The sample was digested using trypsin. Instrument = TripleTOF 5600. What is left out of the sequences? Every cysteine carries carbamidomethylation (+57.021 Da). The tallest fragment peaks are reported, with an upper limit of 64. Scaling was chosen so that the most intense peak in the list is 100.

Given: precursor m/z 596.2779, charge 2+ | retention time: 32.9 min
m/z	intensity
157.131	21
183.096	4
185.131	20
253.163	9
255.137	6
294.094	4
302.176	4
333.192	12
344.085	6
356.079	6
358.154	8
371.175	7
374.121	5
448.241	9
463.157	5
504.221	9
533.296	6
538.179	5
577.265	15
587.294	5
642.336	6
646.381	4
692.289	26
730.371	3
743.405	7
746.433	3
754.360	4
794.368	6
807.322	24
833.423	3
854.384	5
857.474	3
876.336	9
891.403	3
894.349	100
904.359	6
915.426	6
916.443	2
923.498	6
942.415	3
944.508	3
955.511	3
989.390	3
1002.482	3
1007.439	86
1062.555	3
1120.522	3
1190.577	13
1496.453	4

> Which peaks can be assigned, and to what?
333.19 y3, 577.27 y5, 692.29 y6, 807.32 y7, 894.35 y8, 1007.44 y9, 504.22 y9(2+), 1120.52 y10, 185.13 b2, 876.34 y8-18

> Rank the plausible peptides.
AILSDDEDASR
Confidence: 99%

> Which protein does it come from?
Uncharacterized protein T9I1.1 (T9I1.1, Q9C7J0), residues 347 to 357; it is shared, with other genes numbering 1.

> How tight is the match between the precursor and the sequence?
Taking 596.2780 as the calculated m/z, the error equals -0.2 ppm.